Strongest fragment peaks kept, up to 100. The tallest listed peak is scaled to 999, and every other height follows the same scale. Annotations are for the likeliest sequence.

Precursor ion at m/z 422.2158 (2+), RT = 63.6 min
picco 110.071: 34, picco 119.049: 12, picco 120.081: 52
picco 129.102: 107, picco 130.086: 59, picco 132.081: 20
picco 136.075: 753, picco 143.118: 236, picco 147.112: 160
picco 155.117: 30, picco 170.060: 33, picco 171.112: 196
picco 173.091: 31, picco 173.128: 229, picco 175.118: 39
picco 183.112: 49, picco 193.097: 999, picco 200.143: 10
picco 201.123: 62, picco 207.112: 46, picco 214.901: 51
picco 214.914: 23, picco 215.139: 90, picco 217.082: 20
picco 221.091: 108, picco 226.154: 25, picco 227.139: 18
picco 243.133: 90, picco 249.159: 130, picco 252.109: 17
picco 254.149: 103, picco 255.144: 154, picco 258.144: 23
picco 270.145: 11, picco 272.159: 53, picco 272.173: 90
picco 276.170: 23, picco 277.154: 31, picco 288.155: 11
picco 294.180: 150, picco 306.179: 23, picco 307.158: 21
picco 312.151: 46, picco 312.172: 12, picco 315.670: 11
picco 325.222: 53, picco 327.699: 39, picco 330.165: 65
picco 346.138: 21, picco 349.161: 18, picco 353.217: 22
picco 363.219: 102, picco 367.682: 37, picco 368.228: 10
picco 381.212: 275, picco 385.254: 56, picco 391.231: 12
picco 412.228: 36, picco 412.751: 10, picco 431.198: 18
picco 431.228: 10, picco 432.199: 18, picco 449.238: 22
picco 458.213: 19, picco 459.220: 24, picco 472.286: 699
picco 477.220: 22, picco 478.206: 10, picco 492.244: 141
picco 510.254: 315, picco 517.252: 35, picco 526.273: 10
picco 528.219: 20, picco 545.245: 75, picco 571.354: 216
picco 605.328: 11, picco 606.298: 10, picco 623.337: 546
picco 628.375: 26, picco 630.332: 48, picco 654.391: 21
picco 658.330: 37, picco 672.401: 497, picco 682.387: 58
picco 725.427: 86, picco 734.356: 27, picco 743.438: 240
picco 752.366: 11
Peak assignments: {"immonium F": 120.081, "y1-H2O": 129.102, "y1-NH3": 130.086, "immonium Y": 136.075, "y1": 147.112, "a2": 193.097, "internal IE-CO": 215.139, "internal ES": 217.082, "b2": 221.091, "internal IE": 243.133, "y2-H2O": 276.170, "y2-NH3": 277.154, "y2": 294.180, "a3": 306.179, "y5 2+": 312.172, "internal IES": 330.165, "y3": 381.212, "y4-H2O": 492.244, "y4": 510.254, "y5-H2O": 605.328, "y5": 623.337}
Candidate sequences:
  GYIESFK | 0.98
Molecular formula: C40H58N8O12
Error: -0.4 ppm
Explained intensity: 47%
Backbone bonds with an ion: 5 of 6
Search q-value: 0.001
Measured neutral mass: 842.417 Da
Residues the ladder does not order: G1-Y2
Likely interfering peptide: VATVSLPR, 2+, precursor 421.76. Ions: b2 171.112, y1 175.118, b3 272.159, y2 272.173, y3 385.254, y4 472.286, y5 571.354, y6 672.401, y7 743.438

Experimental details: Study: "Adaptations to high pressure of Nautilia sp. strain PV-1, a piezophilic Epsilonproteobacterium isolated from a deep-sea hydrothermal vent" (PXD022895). The origin of the sample is Nautilia sp. PV-1. The study examines how hydrostatic pressure affects protein expression in a piezophilic, thermophilic, chemolithoautotrophic deep-sea vent bacterium. Cells were grown in a high-pressure continuous culture at high pressure (20 MPa) and low pressure, and in low-pressure batch culture, and compared by label-free spectral-counting proteomics with two biological and two technical replicates. Conditions of this sample: strain: PV-1; material: cells; genome: NZ_CP026530. Proteins were subjected to digestion with trypsin. MS instrument: Q Exactive HF.